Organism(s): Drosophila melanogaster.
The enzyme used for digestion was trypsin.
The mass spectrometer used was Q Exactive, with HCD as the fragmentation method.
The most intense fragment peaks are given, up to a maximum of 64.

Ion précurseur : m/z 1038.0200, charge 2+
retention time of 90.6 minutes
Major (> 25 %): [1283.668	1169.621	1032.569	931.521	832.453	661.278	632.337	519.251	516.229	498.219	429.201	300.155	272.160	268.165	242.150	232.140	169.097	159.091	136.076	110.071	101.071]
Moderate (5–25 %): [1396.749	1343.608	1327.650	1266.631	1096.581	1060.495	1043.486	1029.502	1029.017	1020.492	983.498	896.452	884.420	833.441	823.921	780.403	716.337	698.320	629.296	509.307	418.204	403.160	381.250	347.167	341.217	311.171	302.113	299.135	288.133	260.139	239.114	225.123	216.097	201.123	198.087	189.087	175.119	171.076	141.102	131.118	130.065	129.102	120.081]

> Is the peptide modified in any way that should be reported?
Yes, the peptide carries acetylation on the N-terminus.

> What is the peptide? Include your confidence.
1. [Acetyl]-SGLESYINHTVSIITADGR (confidence 99%)

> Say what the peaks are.
imm(H) = 110.071; imm(Y) = 136.076; y_1 = 175.119; int. TV = 201.123; y_2 = 232.140; int. HT = 239.114; a_3 = 272.160; b_3 = 300.155; y_3 = 347.167; y_4 = 418.204; b_4 = 429.201; b_5-H2O = 498.219; b_5 = 516.229; y_5 = 519.251; y_6 = 632.337; b_6-H2O = 661.278; y_14++ = 780.403; y_15++ = 823.921; y_8 = 832.453; y_9 = 931.521; precursor-H2O++ = 1029.017; precursor-NH3++ = 1029.502; y_10 = 1032.569; b_9 = 1043.486; y_11 = 1169.621; y_12-NH3 = 1266.631; y_12 = 1283.668; y_13 = 1396.749